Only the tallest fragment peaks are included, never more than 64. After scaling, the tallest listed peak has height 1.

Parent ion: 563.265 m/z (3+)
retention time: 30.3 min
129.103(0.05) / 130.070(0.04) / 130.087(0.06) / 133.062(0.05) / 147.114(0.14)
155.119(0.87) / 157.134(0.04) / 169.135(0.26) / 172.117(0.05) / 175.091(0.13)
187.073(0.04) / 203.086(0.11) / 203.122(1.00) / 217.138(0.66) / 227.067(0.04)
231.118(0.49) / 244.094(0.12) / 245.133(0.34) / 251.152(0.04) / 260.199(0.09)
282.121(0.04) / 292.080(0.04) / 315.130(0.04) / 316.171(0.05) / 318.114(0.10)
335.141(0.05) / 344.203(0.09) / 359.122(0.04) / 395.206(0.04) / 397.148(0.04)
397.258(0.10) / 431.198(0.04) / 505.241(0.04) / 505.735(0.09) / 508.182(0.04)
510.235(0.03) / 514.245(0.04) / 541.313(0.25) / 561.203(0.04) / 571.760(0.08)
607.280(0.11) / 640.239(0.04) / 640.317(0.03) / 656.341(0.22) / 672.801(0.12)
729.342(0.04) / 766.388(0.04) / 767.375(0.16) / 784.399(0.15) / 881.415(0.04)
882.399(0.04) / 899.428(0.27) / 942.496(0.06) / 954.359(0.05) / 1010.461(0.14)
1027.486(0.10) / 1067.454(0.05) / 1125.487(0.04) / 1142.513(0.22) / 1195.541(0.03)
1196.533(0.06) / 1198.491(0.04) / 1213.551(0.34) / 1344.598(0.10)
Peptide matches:
1. VMIMADQDQDGSHIK 0.99
PTMs: none | Chemical formula: C69H114N20O25S2 | Monoisotopic mass: 1686.7705 Da | Explained intensity: 78% | Precursor neutral mass: 1686.773 Da | Order not shown by the fragments: V1-M2, G11-S12
Ion assignments: 129.103 [y1-H2O], 130.087 [y1-NH3], 147.114 [y1], 175.091 [internal-MA-CO], 187.073 [internal-AD], 203.086 [internal-MA], 203.122 [a2], 217.138 [internal-MI-CO], 231.118 [b2], 244.094 [internal-DQ], 245.133 [internal-MI], 251.152 [internal-HI], 260.199 [y2], 282.121 [internal-GSH], 315.130 [internal-ADQ], 316.171 [internal-IMA], 318.114 [internal-MAD], 344.203 [b3], 359.122 [internal-DQD], 395.206 [internal-GSHI], 397.148 [internal-DGSH], 397.258 [y3], 431.198 [internal-IMAD], 505.241 [y9-H2O²⁺], 505.735 [y9-NH3²⁺], 514.245 [y9²⁺], 541.313 [y5], 571.760 [y10²⁺], 607.280 [y11²⁺], 656.341 [y6], 672.801 [y12²⁺], 729.342 [y13²⁺], 766.388 [y7-H2O], 767.375 [y7-NH3], 784.399 [y7], 881.415 [y8-H2O], 882.399 [y8-NH3], 899.428 [y8], 1010.461 [y9-NH3], 1027.486 [y9], 1125.487 [y10-NH3], 1142.513 [y10], 1195.541 [y11-H2O], 1196.533 [y11-NH3], 1213.551 [y11], 1344.598 [y12]

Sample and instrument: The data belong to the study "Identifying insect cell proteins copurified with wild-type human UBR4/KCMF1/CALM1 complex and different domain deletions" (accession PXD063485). Material from Trichoplusia ni was analysed. Proteins were digested with trypsin. Instrument: Orbitrap Exploris 480; fragmentation: HCD.